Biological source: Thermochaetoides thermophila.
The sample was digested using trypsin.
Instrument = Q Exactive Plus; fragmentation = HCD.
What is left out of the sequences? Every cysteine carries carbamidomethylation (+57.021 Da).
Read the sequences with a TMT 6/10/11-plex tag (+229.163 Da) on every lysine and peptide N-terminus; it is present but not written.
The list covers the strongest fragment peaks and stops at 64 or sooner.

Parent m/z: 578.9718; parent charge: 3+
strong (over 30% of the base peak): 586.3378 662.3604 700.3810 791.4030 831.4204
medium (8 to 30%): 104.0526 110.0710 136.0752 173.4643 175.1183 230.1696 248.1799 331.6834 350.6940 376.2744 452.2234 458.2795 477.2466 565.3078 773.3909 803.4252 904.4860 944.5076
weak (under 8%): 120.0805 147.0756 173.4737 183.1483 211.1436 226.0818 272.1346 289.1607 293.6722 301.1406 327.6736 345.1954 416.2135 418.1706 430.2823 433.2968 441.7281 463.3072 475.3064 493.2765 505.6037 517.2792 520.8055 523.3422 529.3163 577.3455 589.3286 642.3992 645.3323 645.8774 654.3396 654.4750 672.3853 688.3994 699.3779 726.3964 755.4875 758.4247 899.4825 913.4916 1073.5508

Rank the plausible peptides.
1. DIQNMIEPLYNR	0.99

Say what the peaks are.
- b_4, 700.3810
- y_5, 662.3604
- b_5, 831.4204
- y_6, 791.4030
- b_3, 586.3378
- y_7, 904.4860
- immonium M, 104.0526
- b_2, 458.2795
- y_3, 452.2234
- y_6-H2O, 773.3909
- y_4, 565.3078
- y_5 2+, 331.6834
- intact tag, 230.1696
- immonium Y, 136.0752
- a_5, 803.4252
- y_1, 175.1183
- b_6, 944.5076
- a_4, 672.3853
- b_7, 1073.5508
- b_1, 345.1954
- y_5-NH3, 645.3323
- internal PL, 211.1436
- a_2, 430.2823
- internal PL-CO, 183.1483
- y_2, 289.1607
- y_2-NH3, 272.1346

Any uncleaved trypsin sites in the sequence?
Missed sites: 0.

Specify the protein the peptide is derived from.
Exocyst complex protein EXO70 (CTHT_0034090, G0S641, Chaetomium thermophilum), residues 606 to 617.